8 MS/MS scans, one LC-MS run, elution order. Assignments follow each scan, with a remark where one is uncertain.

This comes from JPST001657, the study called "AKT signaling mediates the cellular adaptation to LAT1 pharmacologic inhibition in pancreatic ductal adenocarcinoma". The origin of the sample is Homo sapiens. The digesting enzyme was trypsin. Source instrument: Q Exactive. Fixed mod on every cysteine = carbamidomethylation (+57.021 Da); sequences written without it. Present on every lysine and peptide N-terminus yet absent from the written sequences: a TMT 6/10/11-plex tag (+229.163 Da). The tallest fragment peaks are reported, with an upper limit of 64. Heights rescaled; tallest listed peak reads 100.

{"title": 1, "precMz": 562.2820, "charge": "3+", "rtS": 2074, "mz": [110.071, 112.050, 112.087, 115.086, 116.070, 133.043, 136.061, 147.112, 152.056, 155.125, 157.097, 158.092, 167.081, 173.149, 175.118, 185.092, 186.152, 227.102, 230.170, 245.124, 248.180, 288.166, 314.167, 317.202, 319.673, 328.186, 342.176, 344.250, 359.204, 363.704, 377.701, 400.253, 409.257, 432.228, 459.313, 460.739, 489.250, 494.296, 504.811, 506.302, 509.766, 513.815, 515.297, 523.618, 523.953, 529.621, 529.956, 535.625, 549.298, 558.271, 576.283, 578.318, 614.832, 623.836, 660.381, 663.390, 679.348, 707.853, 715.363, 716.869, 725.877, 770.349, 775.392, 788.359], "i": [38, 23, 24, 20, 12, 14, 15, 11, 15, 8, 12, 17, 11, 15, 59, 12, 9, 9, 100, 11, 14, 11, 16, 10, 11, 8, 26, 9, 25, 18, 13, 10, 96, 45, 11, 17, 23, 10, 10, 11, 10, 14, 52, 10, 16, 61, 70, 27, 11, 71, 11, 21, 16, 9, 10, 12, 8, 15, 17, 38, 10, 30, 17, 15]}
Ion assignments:
175.118: y1
359.204: y3
409.257: y5(2+)
515.297: y7(2+)
317.202: b1
432.228: b2
489.250: b3
158.092: y1-NH3
245.124: y2-NH3
342.176: y3-NH3
400.253: y5-H2O(2+)
578.318: y9-H3PO4(2+)
558.271: b4-H3PO4
770.349: b6-H3PO4
614.832: b8-H3PO4(2+)
529.621: precursor-H3PO4(3+)
157.097: PS-CO internal
167.081: PS-H2O internal
185.092: PS internal
459.313: TK internal
112.087: imm(R-NH3)
230.170: tag ion
529.956: precursor-H3PO4(3+) M+1
Sequences that fit:
* SDGS(+79.97)PDTKPSR, 0.98

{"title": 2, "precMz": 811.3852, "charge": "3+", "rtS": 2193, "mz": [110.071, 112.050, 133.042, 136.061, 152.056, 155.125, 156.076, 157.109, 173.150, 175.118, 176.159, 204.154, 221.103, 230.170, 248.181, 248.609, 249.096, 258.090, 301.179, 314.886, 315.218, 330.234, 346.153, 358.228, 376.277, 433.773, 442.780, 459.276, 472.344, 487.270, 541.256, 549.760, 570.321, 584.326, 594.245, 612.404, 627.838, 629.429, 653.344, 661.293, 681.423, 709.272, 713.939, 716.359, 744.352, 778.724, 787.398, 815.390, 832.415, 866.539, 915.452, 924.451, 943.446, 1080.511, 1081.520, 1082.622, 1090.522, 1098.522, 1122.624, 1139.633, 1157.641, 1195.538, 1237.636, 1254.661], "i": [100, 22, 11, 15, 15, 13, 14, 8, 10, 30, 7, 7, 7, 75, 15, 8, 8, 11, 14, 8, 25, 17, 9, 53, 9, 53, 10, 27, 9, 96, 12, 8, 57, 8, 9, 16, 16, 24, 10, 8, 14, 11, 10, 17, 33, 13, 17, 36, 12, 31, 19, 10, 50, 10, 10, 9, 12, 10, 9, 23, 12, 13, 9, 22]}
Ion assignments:
175.118: y1
629.429: y3
315.218: y3(2+)
442.780: y6(2+)
358.228: b1
487.270: b2
584.326: b3
744.352: b4
815.390: b5
943.446: b6
1080.511: b7
1195.538: b8
157.109: y1-H2O
612.404: y3-NH3
866.539: y6-H2O
433.773: y6-H2O(2+)
1082.622: y8-H3PO4
1139.633: y9-H3PO4
570.321: y9-H3PO4(2+)
1254.661: y10-H3PO4
627.838: y10-H3PO4(2+)
924.451: y15-H3PO4(2+)
661.293: b10-H3PO4(2+)
330.234: a1
459.276: a2
716.359: a4
787.398: a5
915.452: a6
778.724: precursor-H3PO4(3+)
258.090: PC internal
594.245: PCAQH internal
709.272: PCAQHN(+0.98) internal
110.071: imm(H)
133.042: imm(C(cam))
230.170: tag ion
1081.520: b7 M+1
Sequences that fit:
* QEPCAQHN(+0.98)GS(+79.97)EPASPKR, 0.90

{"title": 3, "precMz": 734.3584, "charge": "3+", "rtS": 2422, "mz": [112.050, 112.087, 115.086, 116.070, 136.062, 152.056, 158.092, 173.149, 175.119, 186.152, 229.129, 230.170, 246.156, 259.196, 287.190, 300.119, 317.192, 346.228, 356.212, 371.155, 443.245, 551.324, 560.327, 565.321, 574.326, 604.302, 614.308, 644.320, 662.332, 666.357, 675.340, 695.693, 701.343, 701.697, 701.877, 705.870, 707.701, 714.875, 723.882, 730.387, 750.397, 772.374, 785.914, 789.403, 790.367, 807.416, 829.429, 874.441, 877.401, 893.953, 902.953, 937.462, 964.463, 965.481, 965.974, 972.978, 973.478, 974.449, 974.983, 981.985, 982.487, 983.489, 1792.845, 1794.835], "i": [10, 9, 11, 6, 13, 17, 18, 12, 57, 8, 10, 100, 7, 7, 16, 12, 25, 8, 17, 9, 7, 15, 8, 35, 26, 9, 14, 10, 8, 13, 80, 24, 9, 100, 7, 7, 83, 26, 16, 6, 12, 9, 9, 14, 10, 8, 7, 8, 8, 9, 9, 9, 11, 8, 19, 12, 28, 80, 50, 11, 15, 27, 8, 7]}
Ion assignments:
175.119: y1
246.156: y2
317.192: y3
604.302: y6
675.340: y7
790.367: y8
877.401: y9
974.449: y10
666.357: y11(2+)
701.877: y12(2+)
730.387: y13(2+)
874.441: y17(2+)
287.190: b1
614.308: b9(2+)
158.092: y1-NH3
229.129: y2-NH3
356.212: b2-H3PO4
443.245: b3-H3PO4
644.320: b6-H3PO4
701.343: b7-H3PO4
772.374: b8-H3PO4
565.321: b9-H3PO4(2+)
714.875: b12-H3PO4(2+)
750.397: b13-H3PO4(2+)
785.914: b14-H3PO4(2+)
829.429: b15-H3PO4(2+)
893.953: b16-H3PO4(2+)
259.196: a1
701.697: precursor-H3PO4(3+)
300.119: PSD internal
371.155: PSDA internal
112.087: imm(R-NH3)
230.170: tag ion
Sequences that fit:
* GS(+79.97)SGGSGAKPSDAASEAAR, 0.90
* GSS(+79.97)GGSGAKPSDAASEAAR, 0.05
Same sequence; the site is what is uncertain.

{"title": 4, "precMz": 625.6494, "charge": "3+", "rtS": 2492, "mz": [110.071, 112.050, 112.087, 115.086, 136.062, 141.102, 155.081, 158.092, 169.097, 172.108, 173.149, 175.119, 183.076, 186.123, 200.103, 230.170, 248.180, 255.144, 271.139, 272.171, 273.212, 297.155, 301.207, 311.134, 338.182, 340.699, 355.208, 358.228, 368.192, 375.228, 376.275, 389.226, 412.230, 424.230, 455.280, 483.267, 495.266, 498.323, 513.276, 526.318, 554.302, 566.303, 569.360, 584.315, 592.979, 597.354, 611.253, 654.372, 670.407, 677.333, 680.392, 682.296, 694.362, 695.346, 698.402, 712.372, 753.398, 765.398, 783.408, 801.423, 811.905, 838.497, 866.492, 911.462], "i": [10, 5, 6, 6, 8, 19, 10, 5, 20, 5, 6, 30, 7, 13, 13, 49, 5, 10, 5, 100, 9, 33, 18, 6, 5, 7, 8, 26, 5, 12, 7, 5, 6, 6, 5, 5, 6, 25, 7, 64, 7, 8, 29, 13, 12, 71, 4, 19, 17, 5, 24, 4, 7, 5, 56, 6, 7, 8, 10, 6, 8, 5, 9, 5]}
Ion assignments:
175.119: y1
272.171: y2
611.253: y5
682.296: y6
301.207: b1
358.228: b2
455.280: b3
526.318: b4
597.354: b5
698.402: b6
866.492: b8
158.092: y1-NH3
255.144: y2-NH3
355.208: y3-H3PO4
513.276: y5-H3PO4
584.315: y6-H3PO4
712.372: y7-H3PO4
783.408: y8-H3PO4
911.462: y9-H3PO4
680.392: b6-H2O
273.212: a1
498.323: a4
569.360: a5
670.407: a6
838.497: a8
141.102: PA-CO internal
155.081: GP internal
169.097: PA internal
172.108: AQ-CO internal
200.103: AQ internal
271.139: AQA internal
297.155: PAQ internal
368.192: PAQA internal
112.087: imm(R-NH3)
230.170: tag ion
Sequences that fit:
* AGPAATPAQAQAAST(+79.97)PR, 0.98

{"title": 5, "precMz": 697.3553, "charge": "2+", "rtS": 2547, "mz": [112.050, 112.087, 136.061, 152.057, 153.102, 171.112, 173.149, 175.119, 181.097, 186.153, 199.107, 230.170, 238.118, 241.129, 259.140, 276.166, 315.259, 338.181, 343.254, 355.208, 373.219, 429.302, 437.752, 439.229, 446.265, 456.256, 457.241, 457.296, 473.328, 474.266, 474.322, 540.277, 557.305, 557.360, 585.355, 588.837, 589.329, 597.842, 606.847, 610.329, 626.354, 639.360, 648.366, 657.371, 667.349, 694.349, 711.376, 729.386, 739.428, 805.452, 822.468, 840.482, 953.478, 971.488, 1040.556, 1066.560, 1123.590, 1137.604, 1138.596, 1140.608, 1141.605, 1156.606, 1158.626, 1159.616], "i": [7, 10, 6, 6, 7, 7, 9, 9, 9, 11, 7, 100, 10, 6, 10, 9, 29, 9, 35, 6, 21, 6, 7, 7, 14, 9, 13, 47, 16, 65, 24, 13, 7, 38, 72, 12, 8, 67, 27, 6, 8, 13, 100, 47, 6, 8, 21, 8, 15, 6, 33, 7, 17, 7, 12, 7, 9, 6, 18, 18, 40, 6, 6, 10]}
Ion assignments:
276.166: y2
474.266: y4
343.254: b1
457.296: b2
585.355: b3
739.428: b5
259.140: y2-NH3
456.256: y4-H2O
457.241: y4-NH3
557.305: y5-H3PO4
711.376: y7-H3PO4
953.478: y9-H3PO4
822.468: b6-H3PO4
588.837: b9-H3PO4(2+)
315.259: a1
429.302: a2
557.360: a3
648.366: precursor-H3PO4(2+)
171.112: PT-CO internal
181.097: PT-H2O internal
199.107: PT internal
355.208: PTR internal
112.087: imm(R-NH3)
230.170: tag ion
Sequences that fit:
* LNQPGT(+79.97)PTRT, 0.98

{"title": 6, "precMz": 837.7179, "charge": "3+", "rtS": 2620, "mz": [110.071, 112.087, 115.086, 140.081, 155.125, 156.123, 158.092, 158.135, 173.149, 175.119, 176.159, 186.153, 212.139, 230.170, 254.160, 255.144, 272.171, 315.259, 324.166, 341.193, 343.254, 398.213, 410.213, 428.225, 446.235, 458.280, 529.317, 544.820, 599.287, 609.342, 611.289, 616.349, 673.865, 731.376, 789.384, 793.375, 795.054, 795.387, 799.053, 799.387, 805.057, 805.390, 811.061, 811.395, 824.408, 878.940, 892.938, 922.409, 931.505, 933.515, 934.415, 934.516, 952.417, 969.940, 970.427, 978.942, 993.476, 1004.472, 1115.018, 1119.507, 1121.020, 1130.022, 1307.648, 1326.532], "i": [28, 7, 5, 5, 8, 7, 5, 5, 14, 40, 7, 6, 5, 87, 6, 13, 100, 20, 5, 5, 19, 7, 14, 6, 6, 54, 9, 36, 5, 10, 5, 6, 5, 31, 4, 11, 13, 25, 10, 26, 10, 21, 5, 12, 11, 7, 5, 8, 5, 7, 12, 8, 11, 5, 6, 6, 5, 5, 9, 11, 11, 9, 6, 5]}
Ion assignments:
175.119: y1
272.171: y2
343.254: b1
458.280: b2
529.317: b3
616.349: b4
158.092: y1-NH3
254.160: y2-H2O
255.144: y2-NH3
341.193: y3-H3PO4
428.225: y4-H3PO4
952.417: y9-H3PO4
315.259: a1
110.071: imm(H)
112.087: imm(R-NH3)
230.170: tag ion
Sequences that fit:
* IDASKNEEDEGHSNSS(+79.97)PR via the M+1 peak, 0.65
* IDASKNEEDEGHS(+79.97)NSSPR via the M+1 peak, 0.10
* IDAS(+79.97)KNEEDEGHSNSSPR via the M+1 peak, 0.05
Same sequence; the site is what is uncertain.

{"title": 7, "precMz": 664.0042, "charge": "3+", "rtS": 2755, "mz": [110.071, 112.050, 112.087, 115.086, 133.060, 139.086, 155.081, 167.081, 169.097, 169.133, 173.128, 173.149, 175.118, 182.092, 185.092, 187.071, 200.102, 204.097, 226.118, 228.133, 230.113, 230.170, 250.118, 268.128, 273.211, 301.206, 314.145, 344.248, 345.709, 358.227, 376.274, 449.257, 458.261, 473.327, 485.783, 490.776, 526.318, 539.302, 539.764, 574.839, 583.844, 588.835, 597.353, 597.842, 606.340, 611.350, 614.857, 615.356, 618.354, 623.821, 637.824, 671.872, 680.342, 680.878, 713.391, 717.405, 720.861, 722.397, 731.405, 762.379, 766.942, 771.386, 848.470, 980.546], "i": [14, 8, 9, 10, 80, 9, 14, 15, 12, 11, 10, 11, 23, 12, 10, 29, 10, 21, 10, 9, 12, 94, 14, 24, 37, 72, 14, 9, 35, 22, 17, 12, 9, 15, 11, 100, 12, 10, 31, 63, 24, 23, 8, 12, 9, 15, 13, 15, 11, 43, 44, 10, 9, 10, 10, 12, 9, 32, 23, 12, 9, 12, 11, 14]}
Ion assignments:
133.060: y1
204.097: y2
301.206: b1
526.318: b3
597.353: b4
449.257: b7(2+)
539.764: b8(2+)
637.824: b10(2+)
187.071: y2-NH3
314.145: y3-H2O
980.546: b8-H3PO4
490.776: b8-H3PO4(2+)
539.302: b9-H3PO4(2+)
588.835: b10-H3PO4(2+)
680.878: b12-H3PO4(2+)
720.861: b12-H2O(2+)
731.405: b13-H3PO4(2+)
771.386: b13-H2O(2+)
273.211: a1
167.081: PS-H2O internal
185.092: PS internal
200.102: QA internal
226.118: PQ internal
228.133: VQ internal
112.087: imm(R-NH3)
230.170: tag ion
Sequences that fit:
* APQAGSRT(+79.97)PVPSTVQAN, 0.85
* APQAGS(+79.97)RTPVPSTVQAN, 0.15
Same sequence; the site is what is uncertain.

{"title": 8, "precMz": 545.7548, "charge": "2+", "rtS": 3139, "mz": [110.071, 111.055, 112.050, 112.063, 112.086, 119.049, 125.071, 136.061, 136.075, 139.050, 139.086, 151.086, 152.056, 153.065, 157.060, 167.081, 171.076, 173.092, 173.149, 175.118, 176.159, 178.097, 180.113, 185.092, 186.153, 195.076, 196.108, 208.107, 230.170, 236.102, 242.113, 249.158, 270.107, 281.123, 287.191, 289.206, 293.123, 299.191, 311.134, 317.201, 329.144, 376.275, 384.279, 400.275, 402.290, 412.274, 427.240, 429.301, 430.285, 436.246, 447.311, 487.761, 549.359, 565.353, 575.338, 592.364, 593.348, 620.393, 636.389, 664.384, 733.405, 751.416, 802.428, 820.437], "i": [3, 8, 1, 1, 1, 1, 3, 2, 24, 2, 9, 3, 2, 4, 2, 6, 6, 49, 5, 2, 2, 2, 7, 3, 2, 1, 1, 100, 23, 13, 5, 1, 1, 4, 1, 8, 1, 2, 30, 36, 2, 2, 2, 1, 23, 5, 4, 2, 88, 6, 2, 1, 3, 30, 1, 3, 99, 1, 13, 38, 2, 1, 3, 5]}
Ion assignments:
173.092: y2
317.201: b1
430.285: b2
593.348: b3
664.384: b4
751.416: b5
242.113: y3-H3PO4
329.144: y4-H3PO4
412.274: b2-H2O
575.338: b3-H2O
733.405: b5-H2O
820.437: b6-H3PO4
289.206: a1
402.290: a2
565.353: a3
636.389: a4
136.075: imm(Y)
230.170: tag ion
Sequences that fit:
* SLYASS(+79.97)PG, 0.99